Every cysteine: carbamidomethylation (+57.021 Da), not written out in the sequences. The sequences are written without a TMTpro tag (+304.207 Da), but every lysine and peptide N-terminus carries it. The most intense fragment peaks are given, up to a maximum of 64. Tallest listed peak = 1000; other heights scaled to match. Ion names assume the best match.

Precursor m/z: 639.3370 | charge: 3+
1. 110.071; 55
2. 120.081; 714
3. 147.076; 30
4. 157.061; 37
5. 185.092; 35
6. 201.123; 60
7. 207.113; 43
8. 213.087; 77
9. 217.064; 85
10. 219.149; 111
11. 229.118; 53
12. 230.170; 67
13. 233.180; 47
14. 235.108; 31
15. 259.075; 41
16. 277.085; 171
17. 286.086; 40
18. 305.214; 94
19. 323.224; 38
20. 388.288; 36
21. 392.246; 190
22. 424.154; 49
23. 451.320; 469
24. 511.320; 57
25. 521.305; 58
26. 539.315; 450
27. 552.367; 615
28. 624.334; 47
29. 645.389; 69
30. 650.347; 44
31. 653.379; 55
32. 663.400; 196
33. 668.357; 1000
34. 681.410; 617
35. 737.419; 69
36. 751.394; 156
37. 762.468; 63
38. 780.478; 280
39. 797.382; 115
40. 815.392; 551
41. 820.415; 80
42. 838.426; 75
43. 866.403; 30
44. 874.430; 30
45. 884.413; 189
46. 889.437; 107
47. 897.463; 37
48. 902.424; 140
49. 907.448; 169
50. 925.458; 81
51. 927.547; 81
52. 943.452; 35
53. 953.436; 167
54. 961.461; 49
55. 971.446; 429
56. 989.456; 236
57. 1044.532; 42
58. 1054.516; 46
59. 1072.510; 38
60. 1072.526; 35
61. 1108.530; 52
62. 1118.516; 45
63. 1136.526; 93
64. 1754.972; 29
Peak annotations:
mz,ion
451.320,y1 +K
552.367,y2 +T
681.410,y3 +E
780.478,y4 +V
927.547,y5 +F
392.246,b1 +S
539.315,b2 +F
668.357,b3 +E
815.392,b4 +M(ox)
902.424,b5 +S
989.456,b6 +S
1136.526,b7 +F
663.400,y3-H2O
762.468,y4-H2O
521.305,b2-H2O
650.347,b3-H2O
751.394,b4-CH4SO
797.382,b4-H2O
838.426,b5-CH4SO
884.413,b5-H2O
925.458,b6-CH4SO
971.446,b6-H2O
1072.526,b7-CH4SO
1118.516,b7-H2O
511.320,a2
874.430,a5
961.461,a6
1108.530,a7
201.123,internal VE-CO
207.113,internal SF-CO
229.118,internal VE
235.108,internal SF
259.075,internal EM(ox)-H2O
277.085,internal EM(ox)
424.154,internal FEM(ox)
120.081,imm. F
305.214,intact tag
Rank 1: SFEM(ox)SSFVETK
Posterior probability: 99%
PTMs: oxidation on M4
Monoisotopic mass: 1914.9894 Da
Mass error: -0.1 ppm
Explained intensity: 82%
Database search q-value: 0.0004
From protein: 1-phosphatidylinositol 4,5-bisphosphate phosphodiesterase beta-1 (Plcb1, P10687)
Stretches of unproven order: none

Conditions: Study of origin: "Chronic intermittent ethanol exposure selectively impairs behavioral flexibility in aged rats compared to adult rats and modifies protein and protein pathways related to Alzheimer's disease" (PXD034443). The sample material stems from Rattus norvegicus. Experimental condition: material: hippocampus; time: aged (70 weeks old at start); tmt mix: ethanol gavage and water gavage rats; fraction: 1. Digestion was done with trypsin. What were the spectra measured on? Q Exactive HF.